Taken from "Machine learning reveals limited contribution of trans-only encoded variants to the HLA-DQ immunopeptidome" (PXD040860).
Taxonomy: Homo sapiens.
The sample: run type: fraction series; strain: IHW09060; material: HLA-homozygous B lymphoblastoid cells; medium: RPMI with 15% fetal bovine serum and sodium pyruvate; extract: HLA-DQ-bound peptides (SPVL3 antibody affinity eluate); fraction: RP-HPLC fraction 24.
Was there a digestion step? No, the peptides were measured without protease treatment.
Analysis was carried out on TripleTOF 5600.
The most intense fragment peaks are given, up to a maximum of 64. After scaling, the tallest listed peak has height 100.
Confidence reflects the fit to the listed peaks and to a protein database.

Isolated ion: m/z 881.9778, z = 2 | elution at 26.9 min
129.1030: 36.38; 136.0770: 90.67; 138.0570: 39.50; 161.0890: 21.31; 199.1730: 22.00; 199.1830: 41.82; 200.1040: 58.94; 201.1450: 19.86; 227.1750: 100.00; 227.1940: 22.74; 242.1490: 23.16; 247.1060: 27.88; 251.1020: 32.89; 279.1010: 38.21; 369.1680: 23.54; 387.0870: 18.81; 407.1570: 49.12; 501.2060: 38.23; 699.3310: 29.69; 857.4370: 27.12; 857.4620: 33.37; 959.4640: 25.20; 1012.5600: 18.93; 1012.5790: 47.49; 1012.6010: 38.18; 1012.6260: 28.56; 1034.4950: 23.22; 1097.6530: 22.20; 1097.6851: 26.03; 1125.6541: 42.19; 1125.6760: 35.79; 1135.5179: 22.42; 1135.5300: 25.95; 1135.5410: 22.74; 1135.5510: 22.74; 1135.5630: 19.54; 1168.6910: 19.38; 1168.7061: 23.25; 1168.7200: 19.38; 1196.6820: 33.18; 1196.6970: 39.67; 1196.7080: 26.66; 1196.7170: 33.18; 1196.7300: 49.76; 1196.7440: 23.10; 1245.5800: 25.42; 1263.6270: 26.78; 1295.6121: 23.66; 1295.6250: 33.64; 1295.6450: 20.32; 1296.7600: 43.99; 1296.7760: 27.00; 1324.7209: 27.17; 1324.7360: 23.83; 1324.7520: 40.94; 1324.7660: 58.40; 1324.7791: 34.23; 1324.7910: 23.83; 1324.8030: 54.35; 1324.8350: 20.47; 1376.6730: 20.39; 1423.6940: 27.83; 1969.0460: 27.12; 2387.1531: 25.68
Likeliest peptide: LLIQTATRDLAQYDAA
Reliability: 0.99
Chemical formula: C77H127N21O26; Precursor error: +8.5 ppm; Protein: Nucleobindin-1 (NUCB1, Q02818); Protein's organism: Homo sapiens; Precursor neutral mass: 1761.941 Da; Residues whose order the peaks leave open: T5-D9, Y13-D14
Assignments: Y immonium 136.0770; y2 161.0890; a2 199.1830; b2 227.1750; int. QYD 407.1570; b9 1012.5790; a10 1097.6530; b10 1125.6541; a11 1168.7061; b11 1196.6970; y12 1295.6250; a12 1296.7600; b12 1324.7520; y13 1423.6940